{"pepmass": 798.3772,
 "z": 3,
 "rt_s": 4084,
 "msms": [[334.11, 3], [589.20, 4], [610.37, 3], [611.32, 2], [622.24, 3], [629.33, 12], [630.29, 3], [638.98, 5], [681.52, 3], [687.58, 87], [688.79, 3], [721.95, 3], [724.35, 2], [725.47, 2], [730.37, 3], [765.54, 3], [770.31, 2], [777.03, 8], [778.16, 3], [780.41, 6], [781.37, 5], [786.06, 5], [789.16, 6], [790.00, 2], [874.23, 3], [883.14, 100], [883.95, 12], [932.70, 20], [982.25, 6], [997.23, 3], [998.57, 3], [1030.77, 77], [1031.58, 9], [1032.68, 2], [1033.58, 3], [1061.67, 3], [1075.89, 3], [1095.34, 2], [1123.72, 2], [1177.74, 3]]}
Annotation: {"780.41": "y6", "638.98": "y10++", "777.03": "y12++ +FE", "883.14": "y14++ +PD", "932.70": "y15++ +V", "982.25": "y16++ +V", "1030.77": "y17++ +P", "687.58": "y17+++", "1123.72": "y19++ +GE", "334.11": "b3 +FGE", "629.33": "b6 +PVV", "630.29": "b6 M+1"}
Match: FGEPVVPDFEVPYHTDIM[Oxidation]ER 0.99
Modifications: oxidation on M18
Theoretical neutral mass: 2392.1045 Da
Mass error: +2.2 ppm
Matched intensity: 77%
Backbone bonds with an ion: 8 of 19
Protein match: Serine--tRNA ligase (SAMN02745229_03293, A0A1M6C6Y1)
Residues: 131-150
Order not fixed by the main ion series: G2-E3, P7-D8, F9-E10, V11-H14, T15-R20

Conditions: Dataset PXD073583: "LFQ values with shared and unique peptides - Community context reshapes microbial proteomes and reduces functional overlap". Sample conditions: medium: YCFA medium. Protease for the digest: trypsin. Spectra were acquired by CID fragmentation. Expect fragment mass errors of up to 0.5 m/z.